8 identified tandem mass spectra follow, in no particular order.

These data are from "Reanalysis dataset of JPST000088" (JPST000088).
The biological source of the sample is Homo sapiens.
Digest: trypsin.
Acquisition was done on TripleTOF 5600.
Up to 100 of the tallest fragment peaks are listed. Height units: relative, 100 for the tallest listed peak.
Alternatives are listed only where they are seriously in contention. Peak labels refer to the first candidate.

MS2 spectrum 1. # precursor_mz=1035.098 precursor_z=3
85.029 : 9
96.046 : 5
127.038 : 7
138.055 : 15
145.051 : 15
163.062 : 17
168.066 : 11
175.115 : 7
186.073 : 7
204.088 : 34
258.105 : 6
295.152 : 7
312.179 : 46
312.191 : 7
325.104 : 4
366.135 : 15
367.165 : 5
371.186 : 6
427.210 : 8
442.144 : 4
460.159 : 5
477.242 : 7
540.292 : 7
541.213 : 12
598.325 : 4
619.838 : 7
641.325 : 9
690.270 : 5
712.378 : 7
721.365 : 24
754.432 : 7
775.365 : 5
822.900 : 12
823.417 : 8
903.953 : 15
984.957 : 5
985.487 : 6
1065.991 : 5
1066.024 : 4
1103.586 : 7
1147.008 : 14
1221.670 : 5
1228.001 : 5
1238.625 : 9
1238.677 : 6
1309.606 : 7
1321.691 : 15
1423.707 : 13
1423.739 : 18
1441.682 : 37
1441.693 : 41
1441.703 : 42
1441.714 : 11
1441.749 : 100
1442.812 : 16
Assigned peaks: y2 at 312.179 | y3 at 427.210 | y4 at 540.292 | y5 at 641.325 | y6 at 754.432 | b2 at 258.105 | b3 at 371.186 | b5 at 598.325 | y2-NH3 at 295.152 | oxonium HexNAc fragment at 138.055 | oxonium HexNAc-2H2O at 168.066 | oxonium HexNAc-H2O at 186.073 | oxonium HexNAc at 204.088 | oxonium HexHexNAc at 366.135 | Y0(2+) at 619.838 | Y1(2+) at 721.365 | Y2(2+) at 822.900 | Y4(2+) at 984.957 | Y5(2+) at 1065.991 | Y0 at 1238.625 | Y1 at 1441.714
Rank 1: EQIN[+1864.6342]ITLDHR 0.90
Mods: an N-glycan of composition HexNAc2Hex9 on N4 | Calculated monoisotopic mass: 3102.2757 Da | Bond coverage: 7 of 9 | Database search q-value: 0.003 | Taxon: Homo sapiens | Measured neutral mass: 3102.272 Da | Residues whose order the peaks leave open: E1-Q2, H9-R10

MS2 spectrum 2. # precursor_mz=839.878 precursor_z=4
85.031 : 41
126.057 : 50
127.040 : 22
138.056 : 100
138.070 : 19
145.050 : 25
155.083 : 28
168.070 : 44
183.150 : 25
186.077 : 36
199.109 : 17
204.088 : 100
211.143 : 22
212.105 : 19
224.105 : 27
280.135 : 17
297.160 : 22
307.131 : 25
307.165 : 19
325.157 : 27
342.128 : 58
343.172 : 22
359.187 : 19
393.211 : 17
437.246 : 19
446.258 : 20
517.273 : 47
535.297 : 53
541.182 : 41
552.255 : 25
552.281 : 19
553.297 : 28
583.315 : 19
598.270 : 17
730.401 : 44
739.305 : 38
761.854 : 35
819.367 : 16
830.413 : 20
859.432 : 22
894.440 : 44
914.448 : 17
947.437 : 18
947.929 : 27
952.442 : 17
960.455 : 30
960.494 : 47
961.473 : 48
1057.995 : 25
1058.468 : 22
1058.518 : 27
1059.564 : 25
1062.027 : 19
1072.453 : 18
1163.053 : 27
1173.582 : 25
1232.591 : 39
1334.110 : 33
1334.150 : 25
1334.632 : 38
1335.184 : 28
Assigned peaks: y4 at 446.258 | y5 at 583.315 | y6 at 730.401 | y7 at 859.432 | y8 at 960.494 | y9 at 1059.564 | y10 at 1173.582 | b2 at 155.083 | b6 at 553.297 | y16-H2O(2+) at 947.437 | y16-NH3(2+) at 947.929 | b3-H2O at 224.105 | b4-H2O at 325.157 | b6-H2O at 535.297 | oxonium HexNAc fragment at 138.056 | oxonium HexNAc-H2O at 186.077 | oxonium HexNAc at 204.088 | Y0(2+) at 1232.591 | Y1(2+) at 1334.150 | internal PED at 342.128 | internal PEDPNW at 739.305
Rank 1: GPSTPLPEDPNWN[+892.3172]VTEFHTTPK 0.90
Mods: an N-glycan of composition HexNAc2Hex3 on N13 | Calculated monoisotopic mass: 3355.4879 Da | Bond coverage: 9 of 21 | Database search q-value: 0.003 | Taxon: Homo sapiens | Measured neutral mass: 3355.483 Da | Residues whose order the peaks leave open: G1-P2, S3-L6, P7-W12, T19-K22

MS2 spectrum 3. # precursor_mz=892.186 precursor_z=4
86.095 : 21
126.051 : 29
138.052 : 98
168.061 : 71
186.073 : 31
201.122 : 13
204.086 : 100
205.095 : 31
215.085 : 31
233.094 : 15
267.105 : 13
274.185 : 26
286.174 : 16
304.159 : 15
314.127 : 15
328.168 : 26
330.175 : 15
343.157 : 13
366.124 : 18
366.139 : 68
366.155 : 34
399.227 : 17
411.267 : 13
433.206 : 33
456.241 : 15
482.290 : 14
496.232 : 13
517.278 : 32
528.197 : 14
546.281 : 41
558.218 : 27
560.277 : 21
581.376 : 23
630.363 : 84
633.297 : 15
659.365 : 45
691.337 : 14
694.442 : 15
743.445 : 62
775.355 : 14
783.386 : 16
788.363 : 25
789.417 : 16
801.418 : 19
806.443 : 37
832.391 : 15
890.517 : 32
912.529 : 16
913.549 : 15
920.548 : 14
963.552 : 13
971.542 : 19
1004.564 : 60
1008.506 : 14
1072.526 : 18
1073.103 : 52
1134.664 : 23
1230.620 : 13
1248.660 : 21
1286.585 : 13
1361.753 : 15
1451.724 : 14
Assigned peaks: y2 at 304.159 | y3 at 433.206 | y4 at 546.281 | y5 at 659.365 | y6 at 806.443 | y10 at 1248.660 | y11 at 1361.753 | b6 at 581.376 | b7 at 694.442 | y6-NH3 at 789.417 | oxonium HexNAc-H2O at 186.073 | oxonium HexNAc at 204.086 | oxonium HexHexNAc at 366.139 | oxonium Hex2HexNAc at 528.197 | Y0(2+) at 971.542 | Y1(2+) at 1073.103 | internal TLA at 286.174 | immonium L/I at 86.095
Rank 1: VPVTLALNNTLFLIEER plus an N-glycan near 1623 Da; its composition is open, taking the precursor as the M+1 isotope peak 0.90
Measured neutral mass: 3564.715 Da

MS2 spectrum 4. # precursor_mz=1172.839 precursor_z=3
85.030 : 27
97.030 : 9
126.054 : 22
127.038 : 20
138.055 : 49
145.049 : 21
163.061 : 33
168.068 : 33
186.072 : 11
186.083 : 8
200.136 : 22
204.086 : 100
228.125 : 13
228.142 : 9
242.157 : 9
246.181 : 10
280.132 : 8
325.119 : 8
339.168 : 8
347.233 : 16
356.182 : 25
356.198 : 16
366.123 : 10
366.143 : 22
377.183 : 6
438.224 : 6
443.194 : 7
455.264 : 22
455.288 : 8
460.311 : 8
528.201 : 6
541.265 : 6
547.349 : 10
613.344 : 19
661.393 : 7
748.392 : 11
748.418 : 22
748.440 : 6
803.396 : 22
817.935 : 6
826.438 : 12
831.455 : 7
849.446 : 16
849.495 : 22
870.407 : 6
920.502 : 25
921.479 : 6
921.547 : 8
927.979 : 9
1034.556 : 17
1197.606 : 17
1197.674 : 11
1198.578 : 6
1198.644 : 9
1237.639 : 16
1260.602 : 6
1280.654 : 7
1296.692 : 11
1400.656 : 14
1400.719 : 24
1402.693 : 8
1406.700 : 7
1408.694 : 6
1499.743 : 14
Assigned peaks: y2 at 246.181 | y3 at 347.233 | y4 at 460.311 | y5 at 547.349 | y6 at 661.393 | y7 at 748.418 | y9 at 920.502 | y10 at 1034.556 | y11 at 1197.606 | y12 at 1296.692 | b3 at 356.198 | b4 at 455.264 | b7 at 803.396 | b13 at 1406.700 | y8-H2O at 831.455 | b3-NH3 at 339.168 | a2 at 200.136 | oxonium HexNAc fragment at 138.055 | oxonium HexNAc-2H2O at 168.068 | oxonium HexNAc at 204.086 | oxonium HexHexNAc at 366.143 | oxonium Hex2HexNAc at 528.201 | Y0(2+) at 826.438 | Y1(2+) at 927.979 | internal VYN at 377.183
Rank 1: NLQVYN[+1864.6342]ATSNSLTVK 0.90
Mods: an N-glycan of composition HexNAc2Hex9 on N6 | Calculated monoisotopic mass: 3515.4919 Da | Bond coverage: 11 of 14 | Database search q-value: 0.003 | Taxon: Homo sapiens | Measured neutral mass: 3515.495 Da | Residues whose order the peaks leave open: N1-Q3, V14-K15

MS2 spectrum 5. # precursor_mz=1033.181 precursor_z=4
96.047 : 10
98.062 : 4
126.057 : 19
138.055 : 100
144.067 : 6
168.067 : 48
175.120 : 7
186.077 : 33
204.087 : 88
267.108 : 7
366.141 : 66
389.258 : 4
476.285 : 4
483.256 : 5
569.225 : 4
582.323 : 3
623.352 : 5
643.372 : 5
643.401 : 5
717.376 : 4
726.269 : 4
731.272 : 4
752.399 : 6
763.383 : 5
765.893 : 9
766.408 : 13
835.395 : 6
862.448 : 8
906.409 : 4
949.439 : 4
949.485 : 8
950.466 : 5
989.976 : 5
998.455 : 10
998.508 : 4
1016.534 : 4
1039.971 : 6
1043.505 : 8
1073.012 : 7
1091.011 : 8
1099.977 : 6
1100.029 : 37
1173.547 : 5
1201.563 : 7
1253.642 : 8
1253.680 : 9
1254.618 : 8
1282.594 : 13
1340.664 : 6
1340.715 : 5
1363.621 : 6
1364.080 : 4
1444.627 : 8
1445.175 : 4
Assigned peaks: y1 at 175.120 | y3 at 389.258 | y4 at 476.285 | y5 at 623.352 | y6 at 752.399 | y8 at 1043.505 | y10 at 1253.642 | y11 at 1340.664 | b2 at 267.108 | b5 at 569.225 | b7-NH3 at 726.269 | oxonium HexNAc fragment at 138.055 | oxonium HexNAc fragment at 144.067 | oxonium HexNAc-2H2O at 168.067 | oxonium HexNAc-H2O at 186.077 | oxonium HexNAc at 204.087 | oxonium HexHexNAc at 366.141 | Y0(2+) at 998.455 | Y1(2+) at 1100.029 | Y2(2+) at 1201.563 | Y3(2+) at 1282.594 | Y4(2+) at 1363.621 | Y5(2+) at 1444.627
Rank 1: HENTSSSPIQYEFSLTR carrying about 2134 Da of N-glycan of unsettled composition 0.90
Measured neutral mass: 4128.695 Da

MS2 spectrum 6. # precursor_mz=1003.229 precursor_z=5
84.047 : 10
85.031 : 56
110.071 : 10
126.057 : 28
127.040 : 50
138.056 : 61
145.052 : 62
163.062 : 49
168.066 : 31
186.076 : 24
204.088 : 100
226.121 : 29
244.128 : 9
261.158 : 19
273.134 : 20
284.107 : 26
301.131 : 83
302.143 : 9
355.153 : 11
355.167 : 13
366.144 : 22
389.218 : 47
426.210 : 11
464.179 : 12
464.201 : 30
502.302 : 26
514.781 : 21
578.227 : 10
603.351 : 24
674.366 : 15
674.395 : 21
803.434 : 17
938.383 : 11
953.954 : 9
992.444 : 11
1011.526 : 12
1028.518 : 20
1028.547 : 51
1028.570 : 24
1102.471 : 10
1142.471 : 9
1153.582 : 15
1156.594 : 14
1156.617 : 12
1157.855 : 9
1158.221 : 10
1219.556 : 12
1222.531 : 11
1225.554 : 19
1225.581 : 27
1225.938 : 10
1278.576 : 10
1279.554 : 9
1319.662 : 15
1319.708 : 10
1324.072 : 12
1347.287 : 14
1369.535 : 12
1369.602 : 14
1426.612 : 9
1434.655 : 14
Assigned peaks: y2 at 261.158 | y4 at 389.218 | y5 at 502.302 | y6 at 603.351 | y7 at 674.395 | y8 at 803.434 | y10 at 1028.547 | y10(2+) at 514.781 | y12 at 1156.594 | y13 at 1319.662 | y18(2+) at 953.954 | b2 at 301.131 | b3 at 464.201 | b4 at 578.227 | b7 at 938.383 | b21(2+) at 1222.531 | y2-NH3 at 244.128 | y10-NH3 at 1011.526 | b25-NH3(2+) at 1426.612 | a2 at 273.134 | oxonium HexNAc fragment at 138.056 | oxonium HexNAc-2H2O at 168.066 | oxonium HexNAc-H2O at 186.076 | oxonium HexNAc at 204.088 | oxonium HexHexNAc at 366.144 | Y0(3+) at 1157.855 | Y1(3+) at 1225.554 | Y3(3+) at 1347.287 | internal PQ at 226.121 | internal PQE at 355.167 | immonium H at 110.071
Rank 1: YHYN[+1540.5285]C[+57.0215]SLLDGTQLFTSHDYGAPQEATLGANK 0.90
Mods: an N-glycan of composition HexNAc2Hex7 on N4 and carbamidomethylation on C5 | Calculated monoisotopic mass: 5011.1122 Da | Bond coverage: 14 of 30 | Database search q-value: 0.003 | Taxon: Homo sapiens | Measured neutral mass: 5011.109 Da | Residues whose order the peaks leave open: Y1-H2, C5-L7, L8-L13, F14-D18, G20-A21, P22-Q23, G28-A29, N30-K31

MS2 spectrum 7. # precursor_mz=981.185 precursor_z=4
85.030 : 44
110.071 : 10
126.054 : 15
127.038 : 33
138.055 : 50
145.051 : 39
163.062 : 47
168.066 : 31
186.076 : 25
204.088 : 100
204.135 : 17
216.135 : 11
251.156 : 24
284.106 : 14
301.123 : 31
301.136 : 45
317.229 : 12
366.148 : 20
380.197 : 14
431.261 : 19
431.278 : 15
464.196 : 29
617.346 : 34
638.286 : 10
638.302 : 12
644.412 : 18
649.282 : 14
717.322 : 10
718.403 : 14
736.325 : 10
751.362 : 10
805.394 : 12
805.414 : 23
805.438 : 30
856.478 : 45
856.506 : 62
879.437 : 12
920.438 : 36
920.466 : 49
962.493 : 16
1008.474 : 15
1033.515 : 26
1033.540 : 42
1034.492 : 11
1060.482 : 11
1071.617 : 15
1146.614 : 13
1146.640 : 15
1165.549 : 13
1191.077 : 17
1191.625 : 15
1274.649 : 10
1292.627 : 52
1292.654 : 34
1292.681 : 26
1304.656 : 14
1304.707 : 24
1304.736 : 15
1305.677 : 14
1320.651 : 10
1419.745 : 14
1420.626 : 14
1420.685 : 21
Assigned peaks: y2 at 204.135 | y4 at 431.261 | y4(2+) at 216.135 | y5 at 617.346 | y7 at 805.414 | y8 at 920.438 | y9 at 1033.540 | y10 at 1146.614 | y12 at 1304.707 | b3 at 464.196 | b5 at 649.282 | b9-NH3 at 1060.482 | oxonium HexNAc fragment at 138.055 | oxonium HexNAc-2H2O at 168.066 | oxonium HexNAc-H2O at 186.076 | oxonium HexNAc at 204.088 | Y0(2+) at 1191.077 | Y1(2+) at 1292.627 | immonium H at 110.071
Rank 1: YHYN[+1540.5285]ASLLDGTLLDSTWNLGK 0.90
Mods: an N-glycan of composition HexNAc2Hex7 on N4 | Calculated monoisotopic mass: 3920.6984 Da | Bond coverage: 10 of 20 | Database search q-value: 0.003 | Taxon: Homo sapiens | Measured neutral mass: 3920.711 Da | Residues whose order the peaks leave open: Y1-Y3, N4-A5, S6-D9, G10-T11, S15-T16, N18-L19, G20-K21

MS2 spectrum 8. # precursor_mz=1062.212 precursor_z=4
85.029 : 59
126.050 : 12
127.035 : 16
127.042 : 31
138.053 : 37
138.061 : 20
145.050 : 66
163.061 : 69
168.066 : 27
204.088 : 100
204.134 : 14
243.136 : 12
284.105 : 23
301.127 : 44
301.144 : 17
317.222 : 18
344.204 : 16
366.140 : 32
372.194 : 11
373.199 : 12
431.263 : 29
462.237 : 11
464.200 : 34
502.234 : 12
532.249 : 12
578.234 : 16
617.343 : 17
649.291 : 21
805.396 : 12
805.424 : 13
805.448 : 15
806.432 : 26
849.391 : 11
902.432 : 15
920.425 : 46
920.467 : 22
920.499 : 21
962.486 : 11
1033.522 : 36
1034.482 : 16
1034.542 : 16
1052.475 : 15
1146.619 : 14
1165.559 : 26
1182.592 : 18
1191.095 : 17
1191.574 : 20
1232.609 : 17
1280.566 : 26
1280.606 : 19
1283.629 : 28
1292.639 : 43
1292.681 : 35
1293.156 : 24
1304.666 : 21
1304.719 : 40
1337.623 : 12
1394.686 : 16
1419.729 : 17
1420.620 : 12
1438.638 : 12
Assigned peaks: y2 at 204.134 | y3 at 317.222 | y4 at 431.263 | y5 at 617.343 | y7 at 805.424 | y9 at 1033.522 | y10 at 1146.619 | y12 at 1304.666 | y13 at 1419.729 | b2 at 301.127 | b3 at 464.200 | b4 at 578.234 | b7 at 849.391 | b8 at 962.486 | y8-H2O at 902.432 | oxonium HexNAc fragment at 138.053 | oxonium HexNAc-2H2O at 168.066 | oxonium HexNAc at 204.088 | oxonium HexHexNAc at 366.140 | Y0(2+) at 1191.095 | Y1(2+) at 1292.639
Rank 1: YHYN[+1864.6342]ASLLDGTLLDSTWNLGK 0.90
Mods: an N-glycan of composition HexNAc2Hex9 on N4 | Calculated monoisotopic mass: 4244.8041 Da | Bond coverage: 13 of 20 | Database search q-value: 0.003 | Taxon: Homo sapiens | Measured neutral mass: 4244.819 Da | Residues whose order the peaks leave open: Y1-H2, A5-L7, G10-T11, L13-D14, S15-T16, G20-K21